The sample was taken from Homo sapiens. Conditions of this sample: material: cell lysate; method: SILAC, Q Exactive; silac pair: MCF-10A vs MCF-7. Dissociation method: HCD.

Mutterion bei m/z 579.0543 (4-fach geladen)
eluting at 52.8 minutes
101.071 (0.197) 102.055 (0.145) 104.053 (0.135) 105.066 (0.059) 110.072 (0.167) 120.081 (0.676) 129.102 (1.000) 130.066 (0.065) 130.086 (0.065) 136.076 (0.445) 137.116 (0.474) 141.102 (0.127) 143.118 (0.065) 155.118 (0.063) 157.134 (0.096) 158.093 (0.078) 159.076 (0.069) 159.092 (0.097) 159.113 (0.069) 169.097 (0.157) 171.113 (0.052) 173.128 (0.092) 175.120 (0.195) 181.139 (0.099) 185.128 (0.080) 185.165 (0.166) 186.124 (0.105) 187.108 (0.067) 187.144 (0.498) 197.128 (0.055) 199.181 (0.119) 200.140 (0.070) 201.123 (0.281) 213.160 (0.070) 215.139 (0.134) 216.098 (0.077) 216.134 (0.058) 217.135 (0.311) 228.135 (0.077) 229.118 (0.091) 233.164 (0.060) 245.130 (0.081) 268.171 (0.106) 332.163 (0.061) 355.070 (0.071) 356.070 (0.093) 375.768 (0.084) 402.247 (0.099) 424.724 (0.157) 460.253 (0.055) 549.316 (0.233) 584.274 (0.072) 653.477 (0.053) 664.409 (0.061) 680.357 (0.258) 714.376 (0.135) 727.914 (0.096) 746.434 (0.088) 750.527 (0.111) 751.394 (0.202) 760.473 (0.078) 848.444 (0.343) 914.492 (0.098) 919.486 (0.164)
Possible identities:
* PFSKKDWYDVKAPAMFNIR | 99%
Formula: C109H161N27O27S
Mass error: +4.5 ppm
Bond coverage: 11 of 18
Taxon: Homo sapiens
Neutral mass: 2312.188 Da
Peak labels:
| m/z | ion |
|---|---|
| 104.053 | Imm-M |
| 120.081 | Imm-F |
| 136.076 | Imm-Y |
| 158.093 | y_1-17 |
| 159.092 | Imm-W |
| 175.120 | y_1 |
| 217.135 | a_2 |
| 245.130 | b_2 |
| 332.163 | b_3 |
| 402.247 | y_3 |
| 424.724 | y_7(2+) |
| 460.253 | b_4 |
| 549.316 | y_4 |
| 584.274 | b_9(2+) |
| 680.357 | y_5 |
| 751.394 | y_6 |
| 848.444 | y_7 |
| 919.486 | y_8 |